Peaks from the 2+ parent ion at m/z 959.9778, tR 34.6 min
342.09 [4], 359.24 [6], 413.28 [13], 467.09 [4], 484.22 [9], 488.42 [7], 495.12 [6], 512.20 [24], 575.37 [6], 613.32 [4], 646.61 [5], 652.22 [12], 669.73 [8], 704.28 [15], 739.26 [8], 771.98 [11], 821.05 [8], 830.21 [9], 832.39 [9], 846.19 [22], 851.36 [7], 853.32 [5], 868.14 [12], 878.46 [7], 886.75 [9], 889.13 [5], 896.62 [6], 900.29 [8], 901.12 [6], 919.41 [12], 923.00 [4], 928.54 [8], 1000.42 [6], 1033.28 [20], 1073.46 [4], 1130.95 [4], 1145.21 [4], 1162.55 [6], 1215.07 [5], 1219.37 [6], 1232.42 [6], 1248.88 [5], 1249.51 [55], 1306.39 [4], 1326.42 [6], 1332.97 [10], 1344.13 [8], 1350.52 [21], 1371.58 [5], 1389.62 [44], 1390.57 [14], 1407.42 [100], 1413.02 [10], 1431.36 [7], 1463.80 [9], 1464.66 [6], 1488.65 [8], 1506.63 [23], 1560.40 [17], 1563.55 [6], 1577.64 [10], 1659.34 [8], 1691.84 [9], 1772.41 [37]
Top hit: [Carbamidomethyl]-AVNAVGTSENSQESEVIK - likely
Neutral mass: 1917.941 Da
Peak labels: y3 359.24, y5 575.37, y6 704.28, y7 832.39, y8 919.41, y9 1033.28, y10 1162.55, y11 1249.51, y12 1350.52, y13 1407.42, y14 1506.63, y15 1577.64, y16 1691.84, y16++ 846.19, b3 342.09, b4 413.28, b5 512.20, b10 1000.42, y11-NH3 1232.42, y14-H2O 1488.65, b5-NH3 495.12, b7-H2O 652.22, b8-H2O 739.26, b13-H2O 1326.42, a5 484.22

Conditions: Organism(s): Mus musculus. Protease: trypsin. How were the spectra acquired? On LTQ Orbitrap Discovery, using CID. The fragment scans are low resolution (about ±0.5 m/z).